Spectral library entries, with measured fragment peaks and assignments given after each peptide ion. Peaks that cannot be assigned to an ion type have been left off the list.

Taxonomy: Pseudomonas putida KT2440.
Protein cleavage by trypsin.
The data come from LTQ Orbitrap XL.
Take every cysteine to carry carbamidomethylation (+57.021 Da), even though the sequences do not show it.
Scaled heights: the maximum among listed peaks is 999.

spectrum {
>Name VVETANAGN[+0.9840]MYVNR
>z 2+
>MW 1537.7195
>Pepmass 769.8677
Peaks
171.149 (999) a_2, 175.119 (52) y_1, 199.144 (653) b_2, 289.161 (56) y_2, 551.296 (120) y_4,
682.332 (494) y_5, 797.361 (130) y_6, 854.382 (849) y_7, 925.416 (356) y_8, 1039.461 (734) y_9,
1110.511 (333) y_10, 1211.561 (224) y_11, 1340.586 (252) y_12
}
Match probability: 99%

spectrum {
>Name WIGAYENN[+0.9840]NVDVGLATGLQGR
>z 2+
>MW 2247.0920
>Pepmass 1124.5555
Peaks
232.141 (93) y_2, 272.176 (367) a_2, 530.304 (206) y_5, 631.352 (211) y_6, 702.390 (480) y_7,
872.497 (999) y_9, 971.579 (350) y_10, 1086.585 (767) y_11, 1185.641 (96) y_12, 1299.704 (211) y_13,
1414.736 (190) y_14, 1528.778 (568) y_15, 1657.840 (385) y_16, 1820.860 (197) y_17, 1948.897 (299) y_19
}
Match probability: 90%
Could also be: WIGAYEN[+0.9840]NNVDVGLATGLQGR, probability 5%